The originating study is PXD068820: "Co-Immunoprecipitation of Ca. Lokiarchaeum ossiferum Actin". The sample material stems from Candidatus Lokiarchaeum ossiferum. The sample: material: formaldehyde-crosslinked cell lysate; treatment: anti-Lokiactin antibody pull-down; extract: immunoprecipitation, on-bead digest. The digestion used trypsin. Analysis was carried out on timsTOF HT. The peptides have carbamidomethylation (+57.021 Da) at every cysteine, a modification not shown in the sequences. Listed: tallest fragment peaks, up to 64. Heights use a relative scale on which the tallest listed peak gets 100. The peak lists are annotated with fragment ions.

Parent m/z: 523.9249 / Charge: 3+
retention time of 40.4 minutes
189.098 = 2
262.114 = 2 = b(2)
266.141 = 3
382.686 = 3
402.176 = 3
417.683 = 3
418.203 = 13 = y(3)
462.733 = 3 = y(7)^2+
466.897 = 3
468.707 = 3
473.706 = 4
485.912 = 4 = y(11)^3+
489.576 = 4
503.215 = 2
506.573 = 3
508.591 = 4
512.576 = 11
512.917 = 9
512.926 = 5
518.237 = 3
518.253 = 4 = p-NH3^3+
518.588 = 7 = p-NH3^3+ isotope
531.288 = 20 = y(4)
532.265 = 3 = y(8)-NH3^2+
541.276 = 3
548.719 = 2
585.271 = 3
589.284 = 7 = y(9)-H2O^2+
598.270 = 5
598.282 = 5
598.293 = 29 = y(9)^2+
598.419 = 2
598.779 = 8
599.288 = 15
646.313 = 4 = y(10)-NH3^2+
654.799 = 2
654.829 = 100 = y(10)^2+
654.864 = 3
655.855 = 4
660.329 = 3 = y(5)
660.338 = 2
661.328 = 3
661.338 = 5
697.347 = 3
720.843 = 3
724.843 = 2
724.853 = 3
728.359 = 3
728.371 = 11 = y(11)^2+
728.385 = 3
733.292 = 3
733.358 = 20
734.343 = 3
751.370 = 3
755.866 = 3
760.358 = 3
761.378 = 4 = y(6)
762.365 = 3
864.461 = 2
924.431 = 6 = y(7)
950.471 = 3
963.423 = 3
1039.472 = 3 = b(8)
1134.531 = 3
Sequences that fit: {"NFLDRYTEIQDR": "99%"}
Calculated mass: 1568.7583 Da
Matched intensity: 54%
Cleavages seen: 8 of 11
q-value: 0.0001
Organism: Candidatus Lokiarchaeum
Observed mass: 1568.753 Da
Stretches of unproven order: D4-R5, Q10-R12